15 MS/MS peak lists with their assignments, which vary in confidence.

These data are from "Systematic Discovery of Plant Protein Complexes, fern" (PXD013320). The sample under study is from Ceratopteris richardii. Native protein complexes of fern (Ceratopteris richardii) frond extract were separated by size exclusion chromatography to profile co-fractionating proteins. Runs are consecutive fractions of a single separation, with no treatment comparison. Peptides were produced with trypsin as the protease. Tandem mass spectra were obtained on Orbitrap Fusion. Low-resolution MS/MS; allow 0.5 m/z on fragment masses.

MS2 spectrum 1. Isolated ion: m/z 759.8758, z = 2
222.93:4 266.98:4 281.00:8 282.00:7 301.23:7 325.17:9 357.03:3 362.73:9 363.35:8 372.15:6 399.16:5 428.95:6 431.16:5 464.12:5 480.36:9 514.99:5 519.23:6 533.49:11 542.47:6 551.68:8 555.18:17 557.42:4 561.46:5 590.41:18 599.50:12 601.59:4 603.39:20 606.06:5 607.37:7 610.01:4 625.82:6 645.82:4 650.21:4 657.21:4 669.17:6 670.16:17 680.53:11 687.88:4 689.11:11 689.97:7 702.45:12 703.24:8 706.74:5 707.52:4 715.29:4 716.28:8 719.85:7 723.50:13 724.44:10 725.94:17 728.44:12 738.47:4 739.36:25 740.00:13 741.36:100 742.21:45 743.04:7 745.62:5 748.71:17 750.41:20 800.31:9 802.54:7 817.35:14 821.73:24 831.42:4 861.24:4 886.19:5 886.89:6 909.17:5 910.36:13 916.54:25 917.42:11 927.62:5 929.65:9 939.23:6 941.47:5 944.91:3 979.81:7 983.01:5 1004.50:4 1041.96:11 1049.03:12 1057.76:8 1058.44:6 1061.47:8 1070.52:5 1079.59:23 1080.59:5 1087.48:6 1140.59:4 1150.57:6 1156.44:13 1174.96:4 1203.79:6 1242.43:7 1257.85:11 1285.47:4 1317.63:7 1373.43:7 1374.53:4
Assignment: [-17.0265]-QQEAYVQVGAVTDK, high, 99%
Interpreted peaks:
m/z 363.35: y3
m/z 533.49: y5
m/z 590.41: y6
m/z 817.35: y8
m/z 916.54: y9
m/z 1079.59: y10
m/z 1150.57: y11
m/z 603.39: b5
m/z 702.45: b6
m/z 929.65: b8
m/z 1057.76: b10
m/z 1156.44: b11
m/z 1257.85: b12
m/z 917.42: y9 iso1
m/z 1080.59: y10 iso1

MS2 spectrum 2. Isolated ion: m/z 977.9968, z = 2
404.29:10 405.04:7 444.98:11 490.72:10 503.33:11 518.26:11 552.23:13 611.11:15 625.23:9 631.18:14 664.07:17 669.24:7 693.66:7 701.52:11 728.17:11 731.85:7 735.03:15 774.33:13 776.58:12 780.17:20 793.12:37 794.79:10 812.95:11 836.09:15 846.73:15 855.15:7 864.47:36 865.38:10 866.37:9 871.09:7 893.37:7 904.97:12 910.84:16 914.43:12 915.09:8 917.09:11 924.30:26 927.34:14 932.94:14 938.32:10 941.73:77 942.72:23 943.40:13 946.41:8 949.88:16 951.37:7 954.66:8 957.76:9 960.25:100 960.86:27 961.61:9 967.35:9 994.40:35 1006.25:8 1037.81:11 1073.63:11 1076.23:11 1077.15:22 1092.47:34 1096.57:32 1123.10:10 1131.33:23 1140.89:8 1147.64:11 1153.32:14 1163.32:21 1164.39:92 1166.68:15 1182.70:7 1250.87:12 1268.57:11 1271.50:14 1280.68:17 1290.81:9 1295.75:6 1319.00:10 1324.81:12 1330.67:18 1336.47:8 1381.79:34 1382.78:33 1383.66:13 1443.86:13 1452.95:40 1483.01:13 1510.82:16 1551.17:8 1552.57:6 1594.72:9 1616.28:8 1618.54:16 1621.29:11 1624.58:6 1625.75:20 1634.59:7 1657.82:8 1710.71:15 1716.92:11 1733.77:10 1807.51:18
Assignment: MAELESMGLEYVVVSIGK, fairly high, 90%
Interpreted peaks:
m/z 404.29: y4
m/z 503.33: y5
m/z 701.52: y7
m/z 864.47: y8
m/z 1381.79: y13
m/z 1510.82: y14
m/z 1452.95: b13
m/z 774.33: b7-H2O
m/z 1073.63: b10-H2O
m/z 1733.77: b16-H2O
m/z 865.38: y8 iso1
m/z 1382.78: y13 iso1

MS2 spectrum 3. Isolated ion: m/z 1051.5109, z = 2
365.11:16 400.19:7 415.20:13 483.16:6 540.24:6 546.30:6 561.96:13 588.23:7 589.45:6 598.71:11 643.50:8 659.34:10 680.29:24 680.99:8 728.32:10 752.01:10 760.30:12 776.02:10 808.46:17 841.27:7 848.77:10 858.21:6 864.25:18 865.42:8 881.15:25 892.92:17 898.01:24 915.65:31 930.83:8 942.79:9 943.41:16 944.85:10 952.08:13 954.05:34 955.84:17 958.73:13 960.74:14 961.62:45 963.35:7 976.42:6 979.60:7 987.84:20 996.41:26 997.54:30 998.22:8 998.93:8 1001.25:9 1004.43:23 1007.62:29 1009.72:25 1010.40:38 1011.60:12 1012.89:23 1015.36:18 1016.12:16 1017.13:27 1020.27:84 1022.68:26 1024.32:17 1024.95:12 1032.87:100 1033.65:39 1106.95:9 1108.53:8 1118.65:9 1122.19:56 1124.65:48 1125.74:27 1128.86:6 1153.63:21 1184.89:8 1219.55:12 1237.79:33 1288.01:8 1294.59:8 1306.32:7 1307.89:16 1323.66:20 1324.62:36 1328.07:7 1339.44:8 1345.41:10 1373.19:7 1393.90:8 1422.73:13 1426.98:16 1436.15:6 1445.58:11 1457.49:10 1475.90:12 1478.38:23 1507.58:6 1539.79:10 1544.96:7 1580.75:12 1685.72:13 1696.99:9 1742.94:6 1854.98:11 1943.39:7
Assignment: ELYSALTSIQMGQSADIM[+15.9949]K, high, 99%
Interpreted peaks:
m/z 680.29: y6
m/z 808.46: y7
m/z 996.41: y9
m/z 1124.65: y10
m/z 1237.79: y11
m/z 1324.62: y12
m/z 1696.99: y16
m/z 930.83: y17++
m/z 1294.59: b12
m/z 1422.73: b13
m/z 1580.75: b15
m/z 979.60: y9-NH3
m/z 546.30: b5-H2O
m/z 659.34: b6-H2O
m/z 760.30: b7-H2O
m/z 865.42: y8 or b8
m/z 1219.55: b11-H2O or y11-H2O
m/z 1125.74: y10 iso1

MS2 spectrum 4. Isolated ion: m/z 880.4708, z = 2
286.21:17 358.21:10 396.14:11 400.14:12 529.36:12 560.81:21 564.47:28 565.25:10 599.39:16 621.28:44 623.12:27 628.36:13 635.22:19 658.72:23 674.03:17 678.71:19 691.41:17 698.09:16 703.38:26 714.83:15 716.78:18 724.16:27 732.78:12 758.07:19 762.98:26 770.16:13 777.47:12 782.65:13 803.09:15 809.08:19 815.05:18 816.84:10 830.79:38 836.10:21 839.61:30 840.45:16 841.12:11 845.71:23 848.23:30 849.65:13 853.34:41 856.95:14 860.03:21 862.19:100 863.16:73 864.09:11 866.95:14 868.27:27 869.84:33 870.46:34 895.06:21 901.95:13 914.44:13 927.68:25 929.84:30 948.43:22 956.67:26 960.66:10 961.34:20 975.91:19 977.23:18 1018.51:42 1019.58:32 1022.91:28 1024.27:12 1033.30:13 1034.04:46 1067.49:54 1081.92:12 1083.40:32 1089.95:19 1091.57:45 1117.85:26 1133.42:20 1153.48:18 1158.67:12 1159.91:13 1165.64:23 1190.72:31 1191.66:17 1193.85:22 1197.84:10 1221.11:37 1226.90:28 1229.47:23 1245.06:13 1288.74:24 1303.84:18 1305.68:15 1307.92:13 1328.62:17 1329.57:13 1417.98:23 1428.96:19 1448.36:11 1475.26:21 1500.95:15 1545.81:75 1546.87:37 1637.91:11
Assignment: NNEVIVNEQVGYLLR, fairly high, 90%
Interpreted peaks:
m/z 564.47: y4
m/z 621.28: y5
m/z 848.23: y7
m/z 1091.57: y9
m/z 1190.72: y10
m/z 1303.84: y11
m/z 358.21: b3
m/z 703.38: y6-NH3
m/z 1191.66: y10 iso1

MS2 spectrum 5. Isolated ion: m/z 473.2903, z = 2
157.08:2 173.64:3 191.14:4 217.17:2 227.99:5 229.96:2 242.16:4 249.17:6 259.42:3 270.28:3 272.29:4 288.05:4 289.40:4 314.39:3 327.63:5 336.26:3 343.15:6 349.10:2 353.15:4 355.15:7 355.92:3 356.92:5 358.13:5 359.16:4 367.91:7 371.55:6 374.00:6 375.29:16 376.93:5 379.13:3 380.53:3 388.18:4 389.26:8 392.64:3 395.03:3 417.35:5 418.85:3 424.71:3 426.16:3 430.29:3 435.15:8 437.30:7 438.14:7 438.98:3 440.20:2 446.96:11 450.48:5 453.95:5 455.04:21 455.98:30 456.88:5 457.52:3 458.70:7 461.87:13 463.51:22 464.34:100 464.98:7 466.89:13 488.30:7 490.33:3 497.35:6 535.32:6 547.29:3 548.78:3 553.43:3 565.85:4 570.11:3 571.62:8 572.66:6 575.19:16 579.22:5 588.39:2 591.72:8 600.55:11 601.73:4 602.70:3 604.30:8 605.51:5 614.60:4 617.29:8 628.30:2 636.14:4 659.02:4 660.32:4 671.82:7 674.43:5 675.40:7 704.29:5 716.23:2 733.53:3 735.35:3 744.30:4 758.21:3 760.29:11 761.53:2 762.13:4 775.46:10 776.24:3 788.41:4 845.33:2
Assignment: KISELSLR, fairly high, 90%
Interpreted peaks:
m/z 375.29: y3
m/z 242.16: b2
m/z 464.34: precursor-H2O++

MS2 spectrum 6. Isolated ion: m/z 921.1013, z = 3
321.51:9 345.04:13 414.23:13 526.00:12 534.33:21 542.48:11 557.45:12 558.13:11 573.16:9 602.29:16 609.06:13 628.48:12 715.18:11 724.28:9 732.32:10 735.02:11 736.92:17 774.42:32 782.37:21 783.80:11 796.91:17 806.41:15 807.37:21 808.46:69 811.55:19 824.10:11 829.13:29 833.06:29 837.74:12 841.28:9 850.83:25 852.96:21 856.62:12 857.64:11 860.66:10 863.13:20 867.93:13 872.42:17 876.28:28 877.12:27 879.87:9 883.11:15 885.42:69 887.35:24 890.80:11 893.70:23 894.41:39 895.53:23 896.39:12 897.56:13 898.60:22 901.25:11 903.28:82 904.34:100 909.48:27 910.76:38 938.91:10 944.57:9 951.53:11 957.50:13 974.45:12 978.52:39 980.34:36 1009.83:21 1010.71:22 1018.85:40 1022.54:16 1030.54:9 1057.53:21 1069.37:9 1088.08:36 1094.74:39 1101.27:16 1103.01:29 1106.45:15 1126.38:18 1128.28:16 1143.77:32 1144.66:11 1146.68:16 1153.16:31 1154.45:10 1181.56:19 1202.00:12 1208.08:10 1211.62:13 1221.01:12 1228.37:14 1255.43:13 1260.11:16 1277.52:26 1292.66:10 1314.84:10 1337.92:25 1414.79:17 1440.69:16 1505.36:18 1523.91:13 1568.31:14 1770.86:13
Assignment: DTGALVWSSATGPGGGGGQIWGTATDGER, fairly high, 90%
Interpreted peaks:
m/z 806.41: y8
m/z 808.46: y17++
m/z 887.35: y19++
m/z 1009.83: y22++
m/z 1103.01: y23++
m/z 345.04: b4
m/z 557.45: b6
m/z 1146.68: b12
m/z 1414.79: b16
m/z 829.13: b19++
m/z 885.42: b20++
m/z 978.52: b21++
m/z 1057.53: b23++
m/z 1143.77: b25++
m/z 732.32: y7-NH3
m/z 974.45: y9-H2O

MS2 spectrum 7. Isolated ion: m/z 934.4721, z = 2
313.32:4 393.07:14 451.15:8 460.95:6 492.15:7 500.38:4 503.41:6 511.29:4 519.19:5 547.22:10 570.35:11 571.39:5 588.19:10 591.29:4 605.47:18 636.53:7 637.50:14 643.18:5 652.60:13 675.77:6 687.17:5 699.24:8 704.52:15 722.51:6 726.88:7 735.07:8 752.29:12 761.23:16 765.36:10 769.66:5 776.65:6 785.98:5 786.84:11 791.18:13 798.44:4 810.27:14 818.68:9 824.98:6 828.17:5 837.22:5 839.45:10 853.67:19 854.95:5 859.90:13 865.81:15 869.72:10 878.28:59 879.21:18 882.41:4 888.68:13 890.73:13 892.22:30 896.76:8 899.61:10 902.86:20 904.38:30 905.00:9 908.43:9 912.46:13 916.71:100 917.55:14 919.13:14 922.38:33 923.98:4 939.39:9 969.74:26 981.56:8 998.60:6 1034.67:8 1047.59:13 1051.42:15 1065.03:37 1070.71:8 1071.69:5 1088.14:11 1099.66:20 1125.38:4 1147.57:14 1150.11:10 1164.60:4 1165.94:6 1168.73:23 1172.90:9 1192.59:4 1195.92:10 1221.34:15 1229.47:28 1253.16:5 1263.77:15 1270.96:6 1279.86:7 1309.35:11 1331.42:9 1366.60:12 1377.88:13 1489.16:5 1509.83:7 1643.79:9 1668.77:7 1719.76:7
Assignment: MVEAASSEFIVVIDETK, high, 99%
Interpreted peaks:
m/z 605.47: y5
m/z 704.52: y6
m/z 916.71: y8
m/z 1279.86: y11
m/z 1164.60: b11
m/z 1263.77: b12
m/z 899.61: y8-NH3
m/z 1047.59: b10-H2O
m/z 917.55: y8 iso1

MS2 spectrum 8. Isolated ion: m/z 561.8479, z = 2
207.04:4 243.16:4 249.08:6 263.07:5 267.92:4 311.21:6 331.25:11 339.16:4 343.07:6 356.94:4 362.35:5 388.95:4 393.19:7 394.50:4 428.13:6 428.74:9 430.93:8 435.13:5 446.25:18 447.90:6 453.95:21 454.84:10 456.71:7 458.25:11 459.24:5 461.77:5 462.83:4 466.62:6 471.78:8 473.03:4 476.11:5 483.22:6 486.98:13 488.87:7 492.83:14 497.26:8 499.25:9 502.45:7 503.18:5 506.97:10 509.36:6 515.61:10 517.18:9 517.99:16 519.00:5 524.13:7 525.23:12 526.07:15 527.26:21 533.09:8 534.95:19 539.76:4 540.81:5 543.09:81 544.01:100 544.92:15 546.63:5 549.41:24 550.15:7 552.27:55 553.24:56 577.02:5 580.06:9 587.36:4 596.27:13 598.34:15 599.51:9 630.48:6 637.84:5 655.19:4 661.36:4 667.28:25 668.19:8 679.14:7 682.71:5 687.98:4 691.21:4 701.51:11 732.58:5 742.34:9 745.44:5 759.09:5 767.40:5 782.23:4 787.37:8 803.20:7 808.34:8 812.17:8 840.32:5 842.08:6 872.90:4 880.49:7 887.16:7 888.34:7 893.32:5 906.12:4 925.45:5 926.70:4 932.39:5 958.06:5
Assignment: VVSAVAAPPALK, high, 99%
Interpreted peaks:
m/z 331.25: y3
m/z 525.23: y5
m/z 596.27: y6
m/z 667.28: y7
m/z 527.26: b6
m/z 598.34: b7
m/z 339.16: b4-H2O
m/z 499.25: a6
m/z 553.24: precursor-H2O++
m/z 668.19: y7 iso1

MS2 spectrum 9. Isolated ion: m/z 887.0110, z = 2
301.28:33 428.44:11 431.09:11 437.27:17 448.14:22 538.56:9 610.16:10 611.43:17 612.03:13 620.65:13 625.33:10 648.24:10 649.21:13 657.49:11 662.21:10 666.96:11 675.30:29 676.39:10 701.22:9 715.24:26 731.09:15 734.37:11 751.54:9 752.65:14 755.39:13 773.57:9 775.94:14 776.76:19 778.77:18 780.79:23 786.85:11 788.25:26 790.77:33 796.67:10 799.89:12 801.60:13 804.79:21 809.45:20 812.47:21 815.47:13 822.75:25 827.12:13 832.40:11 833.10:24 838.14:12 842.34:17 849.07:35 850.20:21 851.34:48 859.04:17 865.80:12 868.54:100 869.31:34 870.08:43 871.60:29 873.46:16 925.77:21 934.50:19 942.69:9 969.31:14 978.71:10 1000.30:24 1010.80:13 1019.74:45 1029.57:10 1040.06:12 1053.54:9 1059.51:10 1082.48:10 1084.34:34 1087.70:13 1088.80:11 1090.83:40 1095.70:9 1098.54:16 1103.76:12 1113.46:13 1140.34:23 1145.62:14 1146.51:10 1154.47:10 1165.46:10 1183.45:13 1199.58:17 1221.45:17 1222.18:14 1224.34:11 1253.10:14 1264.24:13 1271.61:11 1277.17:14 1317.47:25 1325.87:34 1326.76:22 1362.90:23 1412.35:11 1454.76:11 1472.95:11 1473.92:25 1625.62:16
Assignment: VIVVSSTELVAGAVFPGK, fairly high, 90%
Interpreted peaks:
m/z 301.28: y3
m/z 448.14: y4
m/z 675.30: y7
m/z 1087.70: y11
m/z 1362.90: y14
m/z 815.47: b8
m/z 1098.54: b11
m/z 1325.87: b14
m/z 1472.95: b15
m/z 657.49: y7-H2O
m/z 676.39: y7 iso1
m/z 1088.80: y11 iso1
m/z 1326.76: b14 iso1

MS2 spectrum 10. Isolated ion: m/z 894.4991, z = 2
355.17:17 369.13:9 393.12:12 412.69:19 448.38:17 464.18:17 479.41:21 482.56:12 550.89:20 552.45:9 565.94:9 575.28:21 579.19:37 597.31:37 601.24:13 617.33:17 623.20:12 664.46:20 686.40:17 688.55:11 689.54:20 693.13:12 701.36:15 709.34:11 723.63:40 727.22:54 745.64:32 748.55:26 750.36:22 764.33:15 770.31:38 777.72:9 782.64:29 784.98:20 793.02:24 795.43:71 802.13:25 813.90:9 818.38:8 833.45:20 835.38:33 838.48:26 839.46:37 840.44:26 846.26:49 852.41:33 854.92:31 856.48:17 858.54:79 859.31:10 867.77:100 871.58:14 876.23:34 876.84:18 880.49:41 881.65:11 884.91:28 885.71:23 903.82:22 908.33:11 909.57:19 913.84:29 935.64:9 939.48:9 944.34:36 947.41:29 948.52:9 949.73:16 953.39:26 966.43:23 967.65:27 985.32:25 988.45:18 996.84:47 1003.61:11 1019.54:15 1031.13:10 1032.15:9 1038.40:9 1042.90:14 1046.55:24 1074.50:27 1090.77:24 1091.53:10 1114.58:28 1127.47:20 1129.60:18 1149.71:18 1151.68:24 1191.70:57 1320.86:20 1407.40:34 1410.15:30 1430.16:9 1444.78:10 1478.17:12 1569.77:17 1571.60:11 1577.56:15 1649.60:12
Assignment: LPGISETAAIFAGVNVTK, fairly high, 85%; or PLGISETAAIFAGVNVTK, very low, 5%
Interpreted peaks, taking the likeliest candidate:
m/z 617.33: y6
m/z 688.55: y7
m/z 835.38: y8
m/z 1019.54: y10
m/z 1090.77: y11
m/z 1191.70: y12
m/z 1320.86: y13
m/z 1407.40: y14
m/z 597.31: b6
m/z 953.39: b10
m/z 818.38: y8-NH3
m/z 579.19: b6-H2O

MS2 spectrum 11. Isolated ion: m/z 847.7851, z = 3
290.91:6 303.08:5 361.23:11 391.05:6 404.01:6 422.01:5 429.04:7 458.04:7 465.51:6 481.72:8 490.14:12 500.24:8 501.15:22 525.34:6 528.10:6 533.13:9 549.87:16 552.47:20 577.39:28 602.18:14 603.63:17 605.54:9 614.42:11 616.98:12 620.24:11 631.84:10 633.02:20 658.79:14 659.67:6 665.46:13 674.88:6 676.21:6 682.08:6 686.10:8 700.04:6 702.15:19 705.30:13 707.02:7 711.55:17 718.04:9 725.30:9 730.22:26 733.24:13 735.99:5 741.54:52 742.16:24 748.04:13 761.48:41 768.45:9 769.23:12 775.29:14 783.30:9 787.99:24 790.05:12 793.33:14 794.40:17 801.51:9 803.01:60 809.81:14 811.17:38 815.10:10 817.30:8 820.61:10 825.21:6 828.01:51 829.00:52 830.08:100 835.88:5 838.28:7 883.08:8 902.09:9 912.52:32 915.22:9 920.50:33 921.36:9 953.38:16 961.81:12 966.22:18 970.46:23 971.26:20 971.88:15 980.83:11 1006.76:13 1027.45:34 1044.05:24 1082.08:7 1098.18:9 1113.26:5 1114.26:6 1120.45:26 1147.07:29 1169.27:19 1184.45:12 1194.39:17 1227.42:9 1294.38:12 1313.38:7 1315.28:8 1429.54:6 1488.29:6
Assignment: LTLEPSTGGEQTVLEADVVLVSAGR, fairly high, 90%
Interpreted peaks:
m/z 303.08: y3
m/z 602.18: y6
m/z 970.46: b19++
m/z 1027.45: b20++
m/z 1120.45: b22++
m/z 1184.45: b24++
m/z 838.28: b9-H2O

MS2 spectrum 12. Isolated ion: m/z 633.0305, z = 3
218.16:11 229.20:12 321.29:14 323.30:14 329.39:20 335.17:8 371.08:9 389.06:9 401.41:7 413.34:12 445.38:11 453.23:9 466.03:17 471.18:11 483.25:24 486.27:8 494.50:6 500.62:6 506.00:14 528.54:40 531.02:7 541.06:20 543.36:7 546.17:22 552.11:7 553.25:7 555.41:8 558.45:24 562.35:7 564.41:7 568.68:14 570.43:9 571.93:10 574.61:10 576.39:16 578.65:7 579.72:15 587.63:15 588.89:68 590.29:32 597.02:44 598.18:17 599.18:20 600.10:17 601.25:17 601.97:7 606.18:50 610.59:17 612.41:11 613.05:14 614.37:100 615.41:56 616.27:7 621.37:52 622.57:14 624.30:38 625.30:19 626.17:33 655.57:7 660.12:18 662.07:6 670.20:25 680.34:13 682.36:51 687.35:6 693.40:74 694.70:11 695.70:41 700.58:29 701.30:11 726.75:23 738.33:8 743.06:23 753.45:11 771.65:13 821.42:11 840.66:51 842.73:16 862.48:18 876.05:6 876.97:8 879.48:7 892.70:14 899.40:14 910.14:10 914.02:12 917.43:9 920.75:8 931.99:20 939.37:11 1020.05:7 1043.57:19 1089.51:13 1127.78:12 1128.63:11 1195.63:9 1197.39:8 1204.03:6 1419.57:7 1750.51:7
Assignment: EGLLVGISSGAAAAAAIQVAK, medium, 70%; or EGILVGISSGAAAAAAIQVAK, very low, 25%
Interpreted peaks, taking the likeliest candidate:
m/z 218.16: y2
m/z 445.38: y4
m/z 558.45: y5
m/z 700.58: y7
m/z 771.65: y8
m/z 842.73: y9
m/z 693.40: y16++
m/z 743.06: y17++
m/z 413.34: b4
m/z 682.36: b7
m/z 528.54: b12++
m/z 840.66: b19++
m/z 612.41: y6-NH3
m/z 753.45: y8-H2O
m/z 494.50: b5-H2O
m/z 590.29: b14-H2O++
m/z 626.17: b15-H2O++

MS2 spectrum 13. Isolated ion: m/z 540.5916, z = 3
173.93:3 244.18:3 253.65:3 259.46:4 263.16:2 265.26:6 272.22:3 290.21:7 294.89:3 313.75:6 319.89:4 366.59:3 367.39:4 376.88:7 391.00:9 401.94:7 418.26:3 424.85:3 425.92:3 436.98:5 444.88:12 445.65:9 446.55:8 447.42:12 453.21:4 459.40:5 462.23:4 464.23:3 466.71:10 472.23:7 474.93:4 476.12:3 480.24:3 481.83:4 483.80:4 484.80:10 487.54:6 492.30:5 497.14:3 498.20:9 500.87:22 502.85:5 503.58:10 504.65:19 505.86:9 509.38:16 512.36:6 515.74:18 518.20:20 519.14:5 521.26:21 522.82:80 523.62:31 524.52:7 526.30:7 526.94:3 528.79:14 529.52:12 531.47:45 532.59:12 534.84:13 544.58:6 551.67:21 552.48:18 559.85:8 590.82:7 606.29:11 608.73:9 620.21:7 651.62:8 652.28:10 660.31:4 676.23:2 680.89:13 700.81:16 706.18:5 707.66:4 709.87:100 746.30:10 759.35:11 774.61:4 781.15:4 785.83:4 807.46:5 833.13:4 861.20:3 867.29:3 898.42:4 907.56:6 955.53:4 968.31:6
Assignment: AMDSITAPTHDAHPR, fairly high, 90%
Interpreted peaks:
m/z 272.22: y2
m/z 480.24: y4
m/z 551.67: y10++
m/z 608.73: y11++
m/z 652.28: y12++
m/z 518.20: b5
m/z 444.88: b9++
m/z 606.29: b12++
m/z 534.84: precursor-H2O+++
m/z 519.14: b5 iso1

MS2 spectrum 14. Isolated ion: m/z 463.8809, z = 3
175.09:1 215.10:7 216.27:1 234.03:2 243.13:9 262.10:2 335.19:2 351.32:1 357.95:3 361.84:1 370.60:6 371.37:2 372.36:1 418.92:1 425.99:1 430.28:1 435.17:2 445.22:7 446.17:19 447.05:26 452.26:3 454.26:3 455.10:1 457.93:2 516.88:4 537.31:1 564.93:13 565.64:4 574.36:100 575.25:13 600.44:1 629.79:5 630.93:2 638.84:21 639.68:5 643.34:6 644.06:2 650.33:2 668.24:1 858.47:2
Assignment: LEDYEAHLEDR, high, 99%
Interpreted peaks:
m/z 370.60: y6++
m/z 435.17: y7++
m/z 516.88: y8++
m/z 574.36: y9++
m/z 638.84: y10++
m/z 243.13: b2
m/z 858.47: b7
m/z 629.79: y10-H2O++
m/z 215.10: a2

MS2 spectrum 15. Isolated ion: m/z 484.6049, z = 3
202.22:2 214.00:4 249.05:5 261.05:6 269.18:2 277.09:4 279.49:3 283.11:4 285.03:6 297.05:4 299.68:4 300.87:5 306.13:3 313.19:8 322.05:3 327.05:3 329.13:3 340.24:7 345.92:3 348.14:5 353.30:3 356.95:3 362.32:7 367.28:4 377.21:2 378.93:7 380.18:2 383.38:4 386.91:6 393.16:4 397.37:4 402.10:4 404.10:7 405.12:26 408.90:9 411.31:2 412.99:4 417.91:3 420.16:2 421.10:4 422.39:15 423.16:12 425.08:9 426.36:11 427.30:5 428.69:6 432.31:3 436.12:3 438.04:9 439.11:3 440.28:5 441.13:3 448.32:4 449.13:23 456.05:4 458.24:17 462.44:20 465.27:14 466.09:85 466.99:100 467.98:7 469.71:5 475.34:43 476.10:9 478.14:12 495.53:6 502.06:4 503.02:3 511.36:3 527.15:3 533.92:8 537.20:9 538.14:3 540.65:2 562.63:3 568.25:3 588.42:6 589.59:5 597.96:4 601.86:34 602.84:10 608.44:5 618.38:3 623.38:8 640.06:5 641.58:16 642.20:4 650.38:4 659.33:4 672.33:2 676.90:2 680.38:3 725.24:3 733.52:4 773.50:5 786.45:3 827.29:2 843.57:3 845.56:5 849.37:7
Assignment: YIILGGGVAAGYAAR, fairly high, 90%
Interpreted peaks:
m/z 537.20: y5
m/z 475.34: y11++
m/z 277.09: b2
m/z 773.50: b8
m/z 458.24: b10++
m/z 538.14: y5 iso1